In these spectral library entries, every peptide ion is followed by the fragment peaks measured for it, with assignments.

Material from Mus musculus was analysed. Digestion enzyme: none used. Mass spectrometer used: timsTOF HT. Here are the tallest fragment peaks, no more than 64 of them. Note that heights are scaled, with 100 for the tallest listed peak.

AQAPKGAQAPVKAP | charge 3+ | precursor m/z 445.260
m/z 223.0485 intensiteit 26
m/z 252.1058 intensiteit 35
m/z 256.1668 intensiteit 29 [y5(2+)]
m/z 266.1123 intensiteit 26
m/z 311.5671 intensiteit 37
m/z 315.2017 intensiteit 43 [y3]
m/z 327.2031 intensiteit 64
m/z 332.6931 intensiteit 43
m/z 337.1785 intensiteit 36
m/z 354.2125 intensiteit 37
m/z 359.1902 intensiteit 26
m/z 361.2353 intensiteit 54
m/z 363.1848 intensiteit 30
m/z 364.7026 intensiteit 46
m/z 367.1826 intensiteit 30
m/z 371.2440 intensiteit 26
m/z 376.7095 intensiteit 54 [b8(2+)]
m/z 389.1413 intensiteit 27
m/z 392.6811 intensiteit 35
m/z 400.1616 intensiteit 35
m/z 404.2325 intensiteit 28
m/z 426.2487 intensiteit 48
m/z 441.2346 intensiteit 27
m/z 442.2706 intensiteit 35
m/z 466.9334 intensiteit 42
m/z 474.1080 intensiteit 30
m/z 474.7802 intensiteit 26
m/z 474.7931 intensiteit 35
m/z 475.0573 intensiteit 26
m/z 482.2679 intensiteit 32
m/z 482.2770 intensiteit 54
m/z 484.3051 intensiteit 40
m/z 496.8123 intensiteit 26
m/z 504.2586 intensiteit 26
m/z 508.2885 intensiteit 49
m/z 510.3016 intensiteit 91
m/z 511.3343 intensiteit 58
m/z 511.3433 intensiteit 28
m/z 513.2824 intensiteit 26
m/z 523.3262 intensiteit 46
m/z 523.8090 intensiteit 32 [y11-17(2+)]
m/z 527.7764 intensiteit 30
m/z 529.3109 intensiteit 35
m/z 532.3090 intensiteit 30
m/z 532.3227 intensiteit 30 [y11(2+)]
m/z 535.3203 intensiteit 42
m/z 543.0900 intensiteit 26
m/z 550.3189 intensiteit 35
m/z 552.3398 intensiteit 30
m/z 553.3127 intensiteit 81 [b6]
m/z 566.3362 intensiteit 42
m/z 567.8268 intensiteit 66 [y12(2+)]
m/z 574.3271 intensiteit 39 [b12(2+)]
m/z 585.8170 intensiteit 28
m/z 614.8425 intensiteit 30
m/z 624.3452 intensiteit 73 [b7]
m/z 630.3027 intensiteit 29
m/z 641.3770 intensiteit 100
m/z 659.2043 intensiteit 26
m/z 664.3426 intensiteit 35
m/z 694.4032 intensiteit 31
m/z 825.4390 intensiteit 27
m/z 948.5590 intensiteit 47
m/z 949.5595 intensiteit 51 [y10-17]
Confidence: confident